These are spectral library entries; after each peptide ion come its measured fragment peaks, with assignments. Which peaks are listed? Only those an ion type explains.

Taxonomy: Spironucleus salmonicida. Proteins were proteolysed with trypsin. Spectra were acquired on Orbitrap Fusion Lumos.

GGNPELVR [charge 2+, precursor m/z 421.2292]
172.071   3% internal GN
175.119   16% y(1)
199.108   2% internal PE-CO
212.066   2% b(3)-NH3
227.102   9% internal PE
229.093   6% b(3)
274.187   9% y(2)
298.182   10% y(5)-H2O 2+
307.187   45% y(5) 2+
340.186   7% internal PEL
387.271   26% y(3)
412.718   2% precursor-NH3 2+
438.163   2% b(5)-NH3
498.302   13% y(4)-H2O
516.313   27% y(4)
595.355   2% y(5)-H2O
613.366   100% y(5)
727.415   2% y(6)
Confidence: very high, 99%

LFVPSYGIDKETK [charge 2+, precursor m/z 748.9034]
120.080   6% immonium F
233.164   38% a(2)
261.158   72% b(2)
360.226   3% b(3)
405.176   3% internal PSYG
505.294   11% y(4)
569.290   55% y(10) 2+
618.824   16% y(11) 2+
633.285   5% internal PSYGID
790.426   17% y(7)
953.491   11% y(8)
1040.522   13% y(9)
1119.563   11% y(10)-H2O
1137.573   100% y(10)
1236.642   11% y(11)
Confidence: very high, 99%

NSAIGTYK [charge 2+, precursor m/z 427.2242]
129.102   11% y(1)-H2O
130.086   7% y(1)-NH3
136.076   16% immonium Y
147.113   16% y(1)
174.087   28% a(2)
184.071   7% b(2)-H2O
185.055   5% b(2)-NH3
202.082   22% b(2)
254.150   6% internal SAI-H2O
255.108   10% b(3)-H2O
256.093   10% b(3)-NH3
272.160   8% internal SAI
273.119   15% b(3)
292.165   8% y(2)-H2O
310.176   35% y(2)
411.223   14% y(3)
418.217   6% precursor-H2O 2+
450.234   31% y(4)-H2O
468.245   100% y(4)
563.317   7% y(5)-H2O
581.328   82% y(5)
634.356   5% y(6)-H2O
652.365   61% y(6)
721.388   5% y(7)-H2O
739.397   26% y(7)
Confidence: very high, 99%

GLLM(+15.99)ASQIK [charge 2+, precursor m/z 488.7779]
129.102   28% y(1)-H2O
130.086   8% y(1)-NH3
143.117   65% a(2)
147.112   12% y(1)
171.112   32% b(2)
216.097   8% internal SQ
260.196   15% y(2)
261.125   7% internal LM(+15.99)
284.196   36% b(3)
287.134   7% internal ASQ
371.725   42% y(7)-CH4SO 2+
403.726   43% y(7) 2+
475.285   46% y(4)
546.323   100% y(5)
629.360   54% y(6)-CH4SO
693.359   95% y(6)
742.442   39% y(7)-CH4SO
806.443   65% y(7)
Confidence: very high, 99%

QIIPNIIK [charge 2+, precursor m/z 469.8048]
129.102   14% y(1)-H2O
130.086   10% y(1)-NH3
147.112   14% y(1)
212.102   24% internal PN
214.153   18% a(2)
224.138   18% b(2)-H2O
242.148   9% b(2)
260.195   10% y(2)
292.690   16% y(5) 2+
325.185   45% internal IPN
337.221   16% b(3)-H2O
355.232   2% b(3)
373.279   6% y(3)
438.269   17% internal IIPN
460.797   32% precursor-H2O 2+
487.321   7% y(4)
548.316   25% b(5)-H2O
567.344   2% y(5)-NH3
584.373   100% y(5)
661.398   26% b(6)-H2O
697.457   29% y(6)
774.484   5% b(7)-H2O
810.533   2% y(7)
Confidence: very high, 99%